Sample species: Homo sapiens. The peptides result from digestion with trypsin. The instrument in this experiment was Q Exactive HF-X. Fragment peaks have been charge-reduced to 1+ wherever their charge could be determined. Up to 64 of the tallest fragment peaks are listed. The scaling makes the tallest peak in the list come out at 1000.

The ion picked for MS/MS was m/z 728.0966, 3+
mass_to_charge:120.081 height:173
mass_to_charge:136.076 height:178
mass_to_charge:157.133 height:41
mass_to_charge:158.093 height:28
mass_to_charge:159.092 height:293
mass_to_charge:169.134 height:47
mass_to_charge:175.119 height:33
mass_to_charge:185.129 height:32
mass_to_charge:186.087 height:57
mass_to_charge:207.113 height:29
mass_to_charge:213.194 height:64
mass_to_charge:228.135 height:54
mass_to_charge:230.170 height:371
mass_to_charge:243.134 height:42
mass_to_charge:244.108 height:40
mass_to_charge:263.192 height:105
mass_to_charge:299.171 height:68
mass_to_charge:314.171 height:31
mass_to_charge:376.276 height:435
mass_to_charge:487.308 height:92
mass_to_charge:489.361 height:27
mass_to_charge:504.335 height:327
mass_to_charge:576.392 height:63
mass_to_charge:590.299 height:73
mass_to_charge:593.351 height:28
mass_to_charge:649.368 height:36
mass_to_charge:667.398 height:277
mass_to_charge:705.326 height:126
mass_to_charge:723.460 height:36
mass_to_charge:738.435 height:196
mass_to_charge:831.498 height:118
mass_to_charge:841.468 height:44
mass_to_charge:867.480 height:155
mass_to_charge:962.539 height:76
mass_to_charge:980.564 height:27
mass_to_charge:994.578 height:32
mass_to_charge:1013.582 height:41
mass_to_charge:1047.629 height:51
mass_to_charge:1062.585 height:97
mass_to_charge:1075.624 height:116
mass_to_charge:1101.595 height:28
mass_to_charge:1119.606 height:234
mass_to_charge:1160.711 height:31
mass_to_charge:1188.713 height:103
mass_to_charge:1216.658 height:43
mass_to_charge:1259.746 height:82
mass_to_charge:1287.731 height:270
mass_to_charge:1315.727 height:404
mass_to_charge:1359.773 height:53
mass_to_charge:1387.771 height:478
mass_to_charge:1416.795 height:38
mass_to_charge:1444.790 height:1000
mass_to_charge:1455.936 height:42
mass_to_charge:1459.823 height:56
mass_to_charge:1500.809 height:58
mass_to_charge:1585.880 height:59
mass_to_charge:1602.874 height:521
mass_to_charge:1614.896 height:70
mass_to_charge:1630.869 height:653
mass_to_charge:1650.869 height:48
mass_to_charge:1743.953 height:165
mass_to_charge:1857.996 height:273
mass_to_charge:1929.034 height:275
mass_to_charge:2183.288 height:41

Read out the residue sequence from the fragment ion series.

The 3+ precursor ion, m/z 728.0966, has neutral mass 2181.268 Da.

y ions in order from the C-terminus, measured from water plus a proton (19.018):
y1 376.276: +357.258 = K(+229.16)
y2 489.361: +113.085 = L/I
y3 576.392: +87.031 = S
y4 723.460: +147.068 = F
y? 994.578: +271.118 = a gap that may be D + R (this step gives no order)
Between the last y ion and the whole peptide (MH+): 1187.70 = a gap (residues unknown)

b ions read from the N-terminal end; the starting point is a proton (1.007):
b? 831.498: +830.491 = a gap (residues unknown)
b? 962.539: +131.041 = M
b? 1075.624: +113.085 = L/I
b? 1188.713: +113.089 = L/I
b? 1259.746: +71.033 = A
b? 1459.823: +200.077 = a gap that may be A + E (this step gives no order)

So far the sequence reads <gap 830.491>MLLA<gap 200.077>FSLK(+229.16), with masses in place of the unread parts. L is written for L/I.

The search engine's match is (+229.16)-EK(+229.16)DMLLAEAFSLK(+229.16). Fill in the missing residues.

(+229.16)-EK(+229.16)D weighs 830.490, for the gap of 830.491.
EA weighs 200.080, for the gap of 200.077.
Its calculated mass is 2181.269 Da, and the precursor gives 2181.268.

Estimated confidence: 99%
Peak assignments: 376.276 is y1 | 489.361 is y2 | 576.392 is y3 | 723.460 is y4 | 994.578 is y7 | 831.498 is b3 | 962.539 is b4 | 1075.624 is b5 | 1188.713 is b6 | 1259.746 is b7 | 1459.823 is b9 | 667.398 is y10-18(2+) | 1047.629 is a5 | 1160.711 is a6 | 120.081 is imm(F) | 230.170 is tag ion